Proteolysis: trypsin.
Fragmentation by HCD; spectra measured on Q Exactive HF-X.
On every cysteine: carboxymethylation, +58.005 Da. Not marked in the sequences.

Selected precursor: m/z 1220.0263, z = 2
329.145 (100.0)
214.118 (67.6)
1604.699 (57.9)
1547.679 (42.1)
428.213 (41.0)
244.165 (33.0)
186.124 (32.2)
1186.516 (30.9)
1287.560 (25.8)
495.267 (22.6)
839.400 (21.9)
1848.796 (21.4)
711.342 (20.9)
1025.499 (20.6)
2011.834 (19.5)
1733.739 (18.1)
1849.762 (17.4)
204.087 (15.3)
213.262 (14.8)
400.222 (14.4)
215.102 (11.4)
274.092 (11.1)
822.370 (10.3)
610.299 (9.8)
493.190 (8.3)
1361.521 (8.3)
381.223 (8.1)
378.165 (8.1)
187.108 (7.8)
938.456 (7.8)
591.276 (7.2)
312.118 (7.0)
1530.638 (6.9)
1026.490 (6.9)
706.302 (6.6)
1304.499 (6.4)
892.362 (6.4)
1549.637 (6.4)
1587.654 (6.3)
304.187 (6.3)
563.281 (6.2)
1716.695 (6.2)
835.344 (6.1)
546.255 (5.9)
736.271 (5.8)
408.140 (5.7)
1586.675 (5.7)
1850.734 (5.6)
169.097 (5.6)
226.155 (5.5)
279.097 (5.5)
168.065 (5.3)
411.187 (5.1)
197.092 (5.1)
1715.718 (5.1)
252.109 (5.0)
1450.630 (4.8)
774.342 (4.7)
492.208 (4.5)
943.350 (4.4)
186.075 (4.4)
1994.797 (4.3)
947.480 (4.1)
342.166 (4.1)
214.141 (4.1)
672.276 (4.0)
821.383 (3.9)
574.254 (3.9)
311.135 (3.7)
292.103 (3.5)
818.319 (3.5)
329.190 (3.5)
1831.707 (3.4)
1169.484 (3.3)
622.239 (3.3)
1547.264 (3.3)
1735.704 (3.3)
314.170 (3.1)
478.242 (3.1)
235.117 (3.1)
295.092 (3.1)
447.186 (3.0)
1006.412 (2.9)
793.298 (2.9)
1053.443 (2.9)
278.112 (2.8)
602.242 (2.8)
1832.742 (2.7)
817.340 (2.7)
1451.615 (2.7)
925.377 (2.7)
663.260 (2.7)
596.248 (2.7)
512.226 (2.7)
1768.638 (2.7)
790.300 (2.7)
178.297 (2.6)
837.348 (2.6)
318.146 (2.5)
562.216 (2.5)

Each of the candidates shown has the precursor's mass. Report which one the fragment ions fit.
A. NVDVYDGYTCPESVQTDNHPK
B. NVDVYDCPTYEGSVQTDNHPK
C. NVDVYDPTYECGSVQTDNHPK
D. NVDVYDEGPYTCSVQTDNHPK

(D)

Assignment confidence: high
Peak assignments: int SV-H2O 169.097 | a2 186.124 | int SV 187.108 | b2-NH3 197.092 | b2 214.118 | int VD 215.102 | y2-H2O 226.155 | int HP 235.117 | y2 244.165 | int NH 252.109 | int YD 279.097 | b3-H2O 311.135 | b3-NH3 312.118 | int VDV 314.170 | int GPY 318.146 | b3 329.145 | int DVY 378.165 | y3 381.223 | a4 400.222 | int YDE 408.140 | b4-NH3 411.187 | b4 428.213 | int EGPY 447.186 | y4-NH3 478.242 | int DVYD 493.190 | y4 495.267 | a5 563.281 | b5-NH3 574.254 | b5 591.276 | y5 610.299 | b6 706.302 | y6 711.342 | y13(2+) 774.342 | b7-H2O 817.340 | b7-NH3 818.319 | y7-H2O 821.383 | y7-NH3 822.370 | b7 835.344 | y7 839.400 | b8 892.362 | y17(2+) 1006.412 | y9 1025.499 | y10-NH3 1169.484 | y10 1186.516 | y11 1287.560 | y12 1450.630 | y13-NH3 1530.638 | y13 1547.679 | y14-H2O 1586.675 | y14 1604.699 | y15-H2O 1715.718 | y15 1733.739 | y17-NH3 1994.797 | y17 2011.834